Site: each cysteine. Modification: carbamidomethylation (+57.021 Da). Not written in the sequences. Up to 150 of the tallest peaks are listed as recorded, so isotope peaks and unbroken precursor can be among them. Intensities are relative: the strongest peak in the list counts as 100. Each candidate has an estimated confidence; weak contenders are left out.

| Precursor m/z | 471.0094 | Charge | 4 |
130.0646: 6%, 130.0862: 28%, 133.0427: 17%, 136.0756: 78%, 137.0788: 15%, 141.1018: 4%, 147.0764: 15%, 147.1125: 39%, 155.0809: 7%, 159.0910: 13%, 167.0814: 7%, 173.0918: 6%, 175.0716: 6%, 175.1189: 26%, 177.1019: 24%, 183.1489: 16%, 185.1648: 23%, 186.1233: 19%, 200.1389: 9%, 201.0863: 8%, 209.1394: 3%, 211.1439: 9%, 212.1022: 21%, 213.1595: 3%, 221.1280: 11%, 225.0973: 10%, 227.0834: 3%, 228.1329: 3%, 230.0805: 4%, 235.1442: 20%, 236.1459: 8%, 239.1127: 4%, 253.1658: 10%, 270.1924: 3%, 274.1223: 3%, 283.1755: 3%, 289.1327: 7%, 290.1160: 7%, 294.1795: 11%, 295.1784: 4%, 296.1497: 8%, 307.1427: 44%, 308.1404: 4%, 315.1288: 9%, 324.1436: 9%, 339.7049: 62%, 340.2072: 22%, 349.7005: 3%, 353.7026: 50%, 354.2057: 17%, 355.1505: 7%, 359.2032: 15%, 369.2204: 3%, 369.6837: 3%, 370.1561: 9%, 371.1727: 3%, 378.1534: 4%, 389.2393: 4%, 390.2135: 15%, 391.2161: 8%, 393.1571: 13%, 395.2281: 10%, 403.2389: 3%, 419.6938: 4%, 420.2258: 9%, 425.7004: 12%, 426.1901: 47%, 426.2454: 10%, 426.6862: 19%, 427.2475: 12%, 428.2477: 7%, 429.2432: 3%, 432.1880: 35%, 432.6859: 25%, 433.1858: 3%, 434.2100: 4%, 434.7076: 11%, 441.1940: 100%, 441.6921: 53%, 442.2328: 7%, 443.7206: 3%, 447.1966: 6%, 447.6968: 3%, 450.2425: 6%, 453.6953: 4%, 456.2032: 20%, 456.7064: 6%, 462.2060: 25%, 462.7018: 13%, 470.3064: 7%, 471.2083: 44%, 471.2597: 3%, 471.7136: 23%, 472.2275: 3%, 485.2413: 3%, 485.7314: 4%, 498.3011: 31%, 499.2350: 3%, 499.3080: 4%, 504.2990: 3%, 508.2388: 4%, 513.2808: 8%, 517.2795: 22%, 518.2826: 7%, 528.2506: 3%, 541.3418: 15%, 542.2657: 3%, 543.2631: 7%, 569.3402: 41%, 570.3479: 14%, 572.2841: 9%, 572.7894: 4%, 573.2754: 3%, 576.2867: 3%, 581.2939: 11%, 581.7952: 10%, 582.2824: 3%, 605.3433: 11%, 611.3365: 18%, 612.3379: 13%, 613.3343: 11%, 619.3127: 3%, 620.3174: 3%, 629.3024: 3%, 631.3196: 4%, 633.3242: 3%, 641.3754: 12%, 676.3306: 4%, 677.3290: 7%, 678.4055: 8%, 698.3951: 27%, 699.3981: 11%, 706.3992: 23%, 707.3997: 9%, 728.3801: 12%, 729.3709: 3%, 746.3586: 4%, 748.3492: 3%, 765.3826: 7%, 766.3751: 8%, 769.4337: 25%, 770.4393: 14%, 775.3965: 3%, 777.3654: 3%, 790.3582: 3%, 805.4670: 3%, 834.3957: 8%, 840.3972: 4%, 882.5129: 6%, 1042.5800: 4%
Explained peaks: 147.1125 = y1 +K, 307.1427 = y2 +C, 420.2258 = y3 +I, 517.2795 = y4 +P, 631.3196 = y5 +N, 728.3801 = y6 +P, 270.1924 = b2 +LR, 498.3011 = b4 +VE, 569.3402 = b5 +A, 706.3992 = b6 +H, 353.7026 = b6++, 805.4670 = b7 +V, 403.2389 = b7++, 513.2808 = b9++ +YG, 130.0862 = y1-NH3, 289.1327 = y2-H2O, 290.1160 = y2-NH3, 253.1658 = b2-NH3, 470.3064 = a4, 541.3418 = a5, 678.4055 = a6, 283.1755 = internal-GKP, 371.1727 = internal-PIC, 133.0427 = immonium C(cam), 136.0756 = immonium Y, 137.0788 = immonium Y iso1, 354.2057 = b6++ iso1, 499.3080 = b4 iso1, 518.2826 = y4 iso1, 570.3479 = b5 iso1, 707.3997 = b6 iso1
Peptide: LRVEAHVYGKPNPICK [0.99]
Modified residues: only the fixed ones; Calculated mass: 1880.0091 Da; Precursor error: -0.3 ppm; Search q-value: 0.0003; Protein match: Titin (Ttn, A2ASS6); Residues: 20705-20720; Species: Mus musculus

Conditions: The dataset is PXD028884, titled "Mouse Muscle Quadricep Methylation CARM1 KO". Sample organism: Mus musculus. Recorded for this sample: material: quadriceps muscle; genotype: CARM1 muscle knockout; extract: monomethyl arginine immunoaffinity enrichment. The sample was digested using trypsin. Instrument: Q Exactive HF; fragmentation: HCD.